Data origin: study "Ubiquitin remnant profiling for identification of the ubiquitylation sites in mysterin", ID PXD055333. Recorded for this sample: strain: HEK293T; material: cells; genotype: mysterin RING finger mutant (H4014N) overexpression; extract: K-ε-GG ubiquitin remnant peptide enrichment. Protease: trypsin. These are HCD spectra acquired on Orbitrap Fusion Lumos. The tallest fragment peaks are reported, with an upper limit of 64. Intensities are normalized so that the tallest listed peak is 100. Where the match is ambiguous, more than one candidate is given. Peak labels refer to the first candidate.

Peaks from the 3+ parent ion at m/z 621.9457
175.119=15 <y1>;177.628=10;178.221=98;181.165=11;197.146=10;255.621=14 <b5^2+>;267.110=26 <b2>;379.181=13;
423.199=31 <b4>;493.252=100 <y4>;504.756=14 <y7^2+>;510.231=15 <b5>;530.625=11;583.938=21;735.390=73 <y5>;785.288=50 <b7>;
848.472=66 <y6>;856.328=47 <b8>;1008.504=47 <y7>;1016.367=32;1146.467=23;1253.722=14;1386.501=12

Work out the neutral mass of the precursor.
First m/z − 1.00728, then × 3: 1862.815 Da.

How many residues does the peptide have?
15 residues in total.

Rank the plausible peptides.
HEGVSC(cam)DAC(cam)LK(gg)GNFR (very high)

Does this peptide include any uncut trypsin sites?
None present.